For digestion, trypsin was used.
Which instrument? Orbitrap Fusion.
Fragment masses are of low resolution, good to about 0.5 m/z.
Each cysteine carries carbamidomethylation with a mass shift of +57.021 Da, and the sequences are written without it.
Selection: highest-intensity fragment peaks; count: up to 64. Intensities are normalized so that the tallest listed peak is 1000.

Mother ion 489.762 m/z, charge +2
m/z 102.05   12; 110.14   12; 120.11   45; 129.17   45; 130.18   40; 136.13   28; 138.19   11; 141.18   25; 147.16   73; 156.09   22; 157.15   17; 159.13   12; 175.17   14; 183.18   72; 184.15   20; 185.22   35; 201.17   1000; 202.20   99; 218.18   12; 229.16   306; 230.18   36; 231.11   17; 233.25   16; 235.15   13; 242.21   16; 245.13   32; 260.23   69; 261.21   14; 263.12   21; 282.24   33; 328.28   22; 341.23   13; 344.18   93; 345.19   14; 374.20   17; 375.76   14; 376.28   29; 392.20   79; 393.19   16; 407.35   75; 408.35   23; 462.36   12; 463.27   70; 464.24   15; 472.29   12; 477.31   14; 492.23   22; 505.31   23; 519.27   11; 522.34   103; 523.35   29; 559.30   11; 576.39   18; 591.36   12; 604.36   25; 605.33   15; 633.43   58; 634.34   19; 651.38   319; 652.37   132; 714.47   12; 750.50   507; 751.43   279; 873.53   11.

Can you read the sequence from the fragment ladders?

Neutral precursor mass: 977.509 Da, from m/z 489.762 at charge 2+.

From the C-terminus, the y series, with water plus one proton (19.018) as its origin:
y1 147.16: +128.14 = K/Q
y2 260.23: +113.07 = L/I
y3 407.35: +147.12 = F
y4 522.34: +114.99 = D
y5 651.38: +129.04 = E
y6 750.50: +99.12 = V
Remainder from the last y ion to MH+: 228.02 = possibly D + L/I, or E + V, or M + P, or N + N

b series | from N-terminus | start H+ (1.007):
b2 229.16: +228.15 = possibly D + L/I, or E + V, or M + P, or N + N
b3 328.28: +99.12 = V

Together the steps give [228.15]VEDFL(K/Q), with each open stretch written as its mass. Mass does not tell L from I, so L stands for either.

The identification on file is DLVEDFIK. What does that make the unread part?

DL accounts for the 228.15 gap (calc. 228.111).
The whole peptide comes to 977.507 Da, against 977.509 measured.

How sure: firm
Fragment ions:
147.16,y1
260.23,y2
407.35,y3
522.34,y4
651.38,y5
750.50,y6
229.16,b2
328.28,b3
129.17,y1-H2O
505.31,y4-NH3
633.43,y5-H2O
201.17,a2
120.11,imm(F)
408.35,y3 isotope
523.35,y4 isotope
652.37,y5 isotope
751.43,y6 isotope